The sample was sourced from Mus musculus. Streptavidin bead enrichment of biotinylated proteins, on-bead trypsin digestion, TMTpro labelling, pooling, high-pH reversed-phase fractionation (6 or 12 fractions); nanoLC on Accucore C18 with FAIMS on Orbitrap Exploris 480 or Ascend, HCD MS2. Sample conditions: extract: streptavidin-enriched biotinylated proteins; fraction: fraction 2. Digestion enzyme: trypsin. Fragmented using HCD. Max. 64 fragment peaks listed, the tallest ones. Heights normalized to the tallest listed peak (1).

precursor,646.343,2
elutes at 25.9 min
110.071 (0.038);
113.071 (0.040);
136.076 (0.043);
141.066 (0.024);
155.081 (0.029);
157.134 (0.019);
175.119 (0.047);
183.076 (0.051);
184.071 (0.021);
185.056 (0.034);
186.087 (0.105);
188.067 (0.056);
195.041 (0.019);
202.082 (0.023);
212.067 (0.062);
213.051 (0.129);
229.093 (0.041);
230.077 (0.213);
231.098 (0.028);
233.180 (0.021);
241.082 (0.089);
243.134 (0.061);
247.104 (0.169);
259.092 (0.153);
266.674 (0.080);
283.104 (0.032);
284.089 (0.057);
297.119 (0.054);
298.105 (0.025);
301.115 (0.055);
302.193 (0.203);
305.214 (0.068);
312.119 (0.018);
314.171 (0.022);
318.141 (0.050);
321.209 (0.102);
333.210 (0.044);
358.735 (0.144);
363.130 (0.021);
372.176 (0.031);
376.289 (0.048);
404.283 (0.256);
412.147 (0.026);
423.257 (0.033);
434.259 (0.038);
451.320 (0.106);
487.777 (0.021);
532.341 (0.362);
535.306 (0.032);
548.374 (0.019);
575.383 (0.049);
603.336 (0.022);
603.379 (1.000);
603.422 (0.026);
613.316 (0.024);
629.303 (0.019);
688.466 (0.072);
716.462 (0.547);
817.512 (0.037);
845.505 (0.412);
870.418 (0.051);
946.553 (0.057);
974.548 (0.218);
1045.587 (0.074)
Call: (tmtpro)-VQALEEANN
Estimated probability: 0.99
PTMs: a TMTpro tag on the N-terminus
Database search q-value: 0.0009
Source protein: Keratin, type I cytoskeletal 9 (KRT9, P35527)
Protein positions: 171-179
Organism: Homo sapiens
Specificity: one end was not made by the enzyme
Order taken from the database: none
Ions assigned:
m/z 186.09: internal-AN
m/z 229.09: y2-H2O
m/z 230.08: y2-NH3
m/z 231.10: internal-EE-CO
m/z 241.08: internal-EE-H2O
m/z 243.13: internal-LE
m/z 247.10: y2
m/z 259.09: internal-EE
m/z 301.12: y3-NH3
m/z 305.21: whole tag
m/z 314.17: internal-ALE
m/z 318.14: y3
m/z 372.18: internal-LEE
m/z 376.29: a1
m/z 404.28: b1
m/z 532.34: b2
m/z 575.38: a3
m/z 603.38: b3
m/z 688.47: a4
m/z 716.46: b4
m/z 817.51: a5
m/z 845.51: b5
m/z 946.55: a6
m/z 974.55: b6
m/z 1045.59: b7